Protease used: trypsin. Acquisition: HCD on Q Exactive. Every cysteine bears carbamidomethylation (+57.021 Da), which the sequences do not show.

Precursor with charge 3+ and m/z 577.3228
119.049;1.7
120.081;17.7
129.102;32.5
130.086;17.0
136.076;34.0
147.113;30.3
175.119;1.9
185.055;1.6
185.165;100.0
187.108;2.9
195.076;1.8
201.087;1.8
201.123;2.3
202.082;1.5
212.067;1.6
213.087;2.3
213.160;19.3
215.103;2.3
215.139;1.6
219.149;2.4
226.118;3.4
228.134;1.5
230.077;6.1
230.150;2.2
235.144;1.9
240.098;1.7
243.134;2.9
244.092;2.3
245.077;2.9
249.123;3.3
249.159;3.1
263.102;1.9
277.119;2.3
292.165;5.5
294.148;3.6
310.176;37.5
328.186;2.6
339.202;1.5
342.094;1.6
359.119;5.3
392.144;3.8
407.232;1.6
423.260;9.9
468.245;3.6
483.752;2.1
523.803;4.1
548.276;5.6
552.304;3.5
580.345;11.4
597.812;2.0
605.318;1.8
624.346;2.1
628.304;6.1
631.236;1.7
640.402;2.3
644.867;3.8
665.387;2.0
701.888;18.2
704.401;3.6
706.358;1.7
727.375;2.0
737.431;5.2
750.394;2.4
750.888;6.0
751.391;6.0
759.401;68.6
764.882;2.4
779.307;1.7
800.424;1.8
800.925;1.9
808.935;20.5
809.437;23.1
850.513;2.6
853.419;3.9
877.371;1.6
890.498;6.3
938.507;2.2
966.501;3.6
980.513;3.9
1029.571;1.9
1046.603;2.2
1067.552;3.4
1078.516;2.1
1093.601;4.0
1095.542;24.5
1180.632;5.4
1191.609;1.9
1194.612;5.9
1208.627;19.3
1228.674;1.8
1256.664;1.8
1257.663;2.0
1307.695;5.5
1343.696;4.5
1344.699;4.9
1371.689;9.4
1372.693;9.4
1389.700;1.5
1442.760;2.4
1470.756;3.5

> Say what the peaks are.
{"y1+": 147.113, "y2+": 310.176, "y3+": 423.260, "y4+": 552.304, "y5+": 665.387, "y7+": 890.498, "y8+": 1046.603, "y8++": 523.803, "y9++": 580.345, "y10++": 644.867, "y11++": 701.888, "y12++": 759.401, "y13++": 808.935, "b2+": 213.160, "b3+": 328.186, "b11+": 1307.695, "y1-H2O+": 129.102, "y1-NH3+": 130.086, "y2-H2O+": 292.165, "y8-NH3+": 1029.571, "y12-H2O++": 750.394, "y12-NH3++": 750.888, "y13-NH3++": 800.424, "a2+": 185.165, "int VD-CO": 187.108, "int DN-CO": 202.082, "int VD": 215.103, "int EI-CO": 215.139, "int PQ": 226.118, "int DN": 230.077, "int EI": 243.134, "int NE": 244.092, "int PQL": 339.202, "int DNE": 359.119, "int PQLE": 468.245, "imm. Y": 136.076, "y12-NH3++ iso1": 751.391, "y13-NH3++ iso1": 800.925, "y13++ iso1": 809.437}

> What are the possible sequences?
LVDNEIRPQLELYK
Confidence: very strong, 99%

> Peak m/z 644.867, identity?
The signal at m/z 644.867 is annotated y10++: the last 10 residues (EIRPQLELYK), charge 2+.

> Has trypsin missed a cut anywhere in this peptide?
Missed cleavages: none.

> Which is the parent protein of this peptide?
DUF438 domain-containing protein (Cthe_1509, A3DFK8, Acetivibrio thermocellus), residues 109 to 122.

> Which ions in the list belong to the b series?
b2, b3 and b11.